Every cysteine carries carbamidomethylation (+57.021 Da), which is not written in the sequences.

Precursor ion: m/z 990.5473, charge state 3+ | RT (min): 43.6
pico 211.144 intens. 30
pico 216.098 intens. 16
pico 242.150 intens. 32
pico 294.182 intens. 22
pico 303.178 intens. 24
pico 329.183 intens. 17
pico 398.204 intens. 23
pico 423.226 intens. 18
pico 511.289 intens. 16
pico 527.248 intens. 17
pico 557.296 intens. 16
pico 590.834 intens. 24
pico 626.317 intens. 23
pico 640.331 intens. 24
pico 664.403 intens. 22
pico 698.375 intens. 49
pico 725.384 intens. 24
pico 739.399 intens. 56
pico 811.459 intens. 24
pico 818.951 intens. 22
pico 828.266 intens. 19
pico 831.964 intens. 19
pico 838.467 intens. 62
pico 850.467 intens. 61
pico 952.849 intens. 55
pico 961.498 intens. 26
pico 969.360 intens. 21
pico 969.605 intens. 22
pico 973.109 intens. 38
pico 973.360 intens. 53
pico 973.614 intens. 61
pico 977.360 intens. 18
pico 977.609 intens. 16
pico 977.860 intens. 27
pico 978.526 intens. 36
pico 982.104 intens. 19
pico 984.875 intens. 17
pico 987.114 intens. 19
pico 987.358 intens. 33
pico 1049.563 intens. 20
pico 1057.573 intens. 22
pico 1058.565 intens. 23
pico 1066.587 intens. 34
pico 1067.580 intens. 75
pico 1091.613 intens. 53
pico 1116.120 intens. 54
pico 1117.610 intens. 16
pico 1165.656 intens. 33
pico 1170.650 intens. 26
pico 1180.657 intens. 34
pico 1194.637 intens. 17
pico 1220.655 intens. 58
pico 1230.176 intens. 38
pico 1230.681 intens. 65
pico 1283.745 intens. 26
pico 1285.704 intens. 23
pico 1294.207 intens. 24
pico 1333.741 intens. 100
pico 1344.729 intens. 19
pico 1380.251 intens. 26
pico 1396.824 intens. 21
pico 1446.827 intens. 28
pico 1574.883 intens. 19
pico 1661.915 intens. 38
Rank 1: LPATQEVVTQLQSQILELQGELKEFK
ID confidence: high, 98%
Chemical formula: C133H221N33O43 | Error: +2.7 ppm | Bonds covered: 21 of 25 | Order taken from the database: T9-Q10, G20-E21, L22-K23, F25-K26
Fragment assignments: 294.182 [y_2 +FK] | 423.226 [y_3 +E] | 664.403 [y_5 +LK] | 850.467 [y_7 +GE] | 978.526 [y_8 +Q] | 1091.613 [y_9 +L] | 1220.655 [y_10 +E] | 1333.741 [y_11 +L] | 1446.827 [y_12 +I] | 1574.883 [y_13 +Q] | 1661.915 [y_14 +S] | 1066.587 [y_18++] | 1116.120 [y_19++ +V] | 1165.656 [y_20++ +V] | 1230.176 [y_21++ +E] | 1294.207 [y_22++ +Q] | 1344.729 [y_23++ +T] | 1380.251 [y_24++ +A] | 952.849 [y_25+++ +P] | 211.144 [b_2 +LP] | 511.289 [b_5 +ATQ] | 640.331 [b_6 +E] | 739.399 [b_7 +V] | 838.467 [b_8 +V] | 1067.580 [b_10 +TQ] | 1180.657 [b_11 +L] | 961.498 [y_8-NH3] | 1057.573 [y_18-H2O++] | 1285.704 [y_22-NH3++] | 1049.563 [b_10-H2O] | 984.875 [p-NH3+++] | 216.098 [int(QS)] | 242.150 [int(QL)] | 329.183 [int(VTQ)] | 398.204 [int(PATQ)] | 527.248 [int(PATQE)] | 626.317 [int(PATQEV)] | 1230.681 [y_21++ iso1]
Likely also present: AVDEAVILLQEIGVLDQR [z=2] - 303.178 [y_2] | 698.375 [b_7] | 811.459 [b_8] | 1170.650 [y_10] | 1396.824 [y_12]

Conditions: Sample origin: Homo sapiens. Experimental condition: strain: HEK293T; material: cells; treatment: control immunoprecipitation. Protease used: trypsin. Fragmentation = HCD.